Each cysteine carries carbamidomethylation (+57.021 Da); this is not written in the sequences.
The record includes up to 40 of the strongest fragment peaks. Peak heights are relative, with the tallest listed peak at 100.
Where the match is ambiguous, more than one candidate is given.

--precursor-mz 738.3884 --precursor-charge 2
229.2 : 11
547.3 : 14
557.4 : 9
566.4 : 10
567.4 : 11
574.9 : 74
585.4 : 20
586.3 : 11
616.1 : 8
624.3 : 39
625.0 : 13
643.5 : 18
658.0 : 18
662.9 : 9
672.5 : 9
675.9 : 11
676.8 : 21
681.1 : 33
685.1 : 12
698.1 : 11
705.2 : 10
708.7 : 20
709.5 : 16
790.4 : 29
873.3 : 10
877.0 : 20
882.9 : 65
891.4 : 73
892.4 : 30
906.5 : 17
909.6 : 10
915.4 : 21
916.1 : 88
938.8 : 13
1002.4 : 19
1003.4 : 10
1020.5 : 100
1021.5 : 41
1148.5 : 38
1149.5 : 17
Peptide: DIVKETNERLSTA
Probability correct: 0.99
Theoretical neutral mass: 1474.7627 Da
Error: -0.3 ppm
Matched intensity: 54%
Cleavages seen: 8 of 12
Source protein: Tripeptidyl-peptidase 2 homolog (tpp2, Q9UT05)
Location: 1048-1060
Organism: Schizosaccharomyces pombe
Neutral mass: 1474.762 Da
Residues whose order the peaks leave open: N7-E8, R9-S11, T12-A13
Ions assigned: 547.3 = y5; 790.4 = y7; 891.4 = y8; 1020.5 = y9; 1148.5 = y10; 574.9 = y10²⁺; 624.3 = y11²⁺; 681.1 = y12²⁺; 229.2 = b2; 585.4 = b5; 643.5 = b11²⁺; 567.4 = b5-H2O; 892.4 = y8+i; 1021.5 = y9+i; 1149.5 = y10+i

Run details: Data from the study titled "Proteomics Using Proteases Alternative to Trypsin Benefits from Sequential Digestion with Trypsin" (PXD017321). The sample analysed here came from Schizosaccharomyces pombe OY26. Sample conditions: strain: oy26; material: whole cell lysate; extract: in-gel digest with AspN. The digesting enzyme was Asp-N. Instrument = LTQ Orbitrap Elite; fragmentation = CID. Fragment masses are of low resolution, good to about 0.5 m/z.